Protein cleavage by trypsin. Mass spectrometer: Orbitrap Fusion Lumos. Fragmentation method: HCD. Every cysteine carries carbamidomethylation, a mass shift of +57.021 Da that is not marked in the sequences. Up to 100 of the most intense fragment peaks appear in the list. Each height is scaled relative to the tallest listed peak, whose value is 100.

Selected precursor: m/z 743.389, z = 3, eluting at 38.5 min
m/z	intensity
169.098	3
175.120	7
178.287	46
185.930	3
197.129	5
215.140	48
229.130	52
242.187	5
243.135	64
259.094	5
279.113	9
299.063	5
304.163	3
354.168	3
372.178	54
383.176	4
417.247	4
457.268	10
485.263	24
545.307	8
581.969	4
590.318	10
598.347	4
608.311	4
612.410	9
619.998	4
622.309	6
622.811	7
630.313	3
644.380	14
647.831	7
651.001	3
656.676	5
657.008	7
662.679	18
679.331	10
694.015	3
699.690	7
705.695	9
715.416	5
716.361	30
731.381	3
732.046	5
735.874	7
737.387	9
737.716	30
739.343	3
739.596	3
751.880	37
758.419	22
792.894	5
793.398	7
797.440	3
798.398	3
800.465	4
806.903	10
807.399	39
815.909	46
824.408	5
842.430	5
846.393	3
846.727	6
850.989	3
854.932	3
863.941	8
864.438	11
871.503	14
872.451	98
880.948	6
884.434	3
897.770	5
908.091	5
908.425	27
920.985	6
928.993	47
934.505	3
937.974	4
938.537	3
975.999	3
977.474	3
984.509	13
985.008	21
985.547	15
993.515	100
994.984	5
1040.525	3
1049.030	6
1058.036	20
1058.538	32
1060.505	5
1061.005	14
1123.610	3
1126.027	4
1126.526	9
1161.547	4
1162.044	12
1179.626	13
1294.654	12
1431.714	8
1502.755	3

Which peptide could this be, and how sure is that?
{"LEEIIQAHDGHNLNVQLER": "confident, 99%"}

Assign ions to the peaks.
993.515 y17++
872.451 y15++
243.135 b2
372.178 b3
215.140 a2
928.993 y16++
815.909 y14++
807.399 y14-NH3++
751.880 y13++
1058.538 y18++ iso1
716.361 y12++
737.716 p-NH3+++
485.263 b4
758.419 y6
985.008 y17-NH3++
1058.036 y18++
662.679 y17+++
985.547 y8
644.380 y5
871.503 y7
984.509 y17-H2O++
1179.626 y10
1294.654 y11
864.438 y15-NH3++ iso1
806.903 y14-H2O++
679.331 b12++
590.318 y10++
457.268 a4
705.695 y18+++
737.387 p-H2O+++
545.307 y4
863.941 y15-NH3++
1431.714 y12
175.120 y1
622.811 b11++ iso1
735.874 b13++
793.398 b14++ iso1
647.831 y11++
622.309 b11++
1049.030 y18-H2O++
842.430 b15++
792.894 b14++
259.094 int(EE)
417.247 y3
598.347 b5
934.505 b8
1502.755 y13
304.163 y2
354.168 b3-H2O
797.440 b7